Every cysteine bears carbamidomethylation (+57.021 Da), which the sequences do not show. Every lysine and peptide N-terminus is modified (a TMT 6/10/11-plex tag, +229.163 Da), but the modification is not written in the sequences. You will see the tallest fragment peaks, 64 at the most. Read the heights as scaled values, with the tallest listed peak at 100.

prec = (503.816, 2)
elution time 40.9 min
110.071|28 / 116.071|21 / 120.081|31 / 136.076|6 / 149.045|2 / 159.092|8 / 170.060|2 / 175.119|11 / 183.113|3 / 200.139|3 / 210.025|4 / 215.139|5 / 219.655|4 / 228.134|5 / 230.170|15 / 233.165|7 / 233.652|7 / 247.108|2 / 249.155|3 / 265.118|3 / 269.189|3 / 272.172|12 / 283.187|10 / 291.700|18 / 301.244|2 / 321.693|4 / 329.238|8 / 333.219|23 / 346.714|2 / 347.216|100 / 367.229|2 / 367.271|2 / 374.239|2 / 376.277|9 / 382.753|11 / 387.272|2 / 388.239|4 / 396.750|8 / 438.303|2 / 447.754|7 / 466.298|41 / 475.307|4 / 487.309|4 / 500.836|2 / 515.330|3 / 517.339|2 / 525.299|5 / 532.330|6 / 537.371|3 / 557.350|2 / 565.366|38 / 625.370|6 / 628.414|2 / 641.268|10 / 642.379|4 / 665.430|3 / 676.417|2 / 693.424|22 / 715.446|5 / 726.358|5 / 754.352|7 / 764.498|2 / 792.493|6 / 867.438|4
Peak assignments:
* 110.071 = immonium H
* 116.071 = y1
* 200.139 = int VQ-CO
* 215.139 = y2
* 228.134 = int VQ
* 230.170 = tag ion
* 301.244 = a1
* 329.238 = b1
* 347.216 = b4 2+
* 388.239 = b5-NH3 2+
* 396.750 = b5 2+
* 438.303 = a2
* 466.298 = b2
* 537.371 = a3
* 565.366 = b3
* 665.430 = a4
* 693.424 = b4
* 764.498 = a5
* 792.493 = b5
Putative IDs:
1) VHVQVVP, probability 0.98
Modifications: only the fixed ones
Theoretical neutral mass: 1005.6174 Da
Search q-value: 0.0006
Order not shown by the fragments: none

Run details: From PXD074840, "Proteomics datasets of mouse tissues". organism=Mus musculus. Digestion: trypsin. How were the spectra acquired? On Orbitrap Exploris 240, using HCD.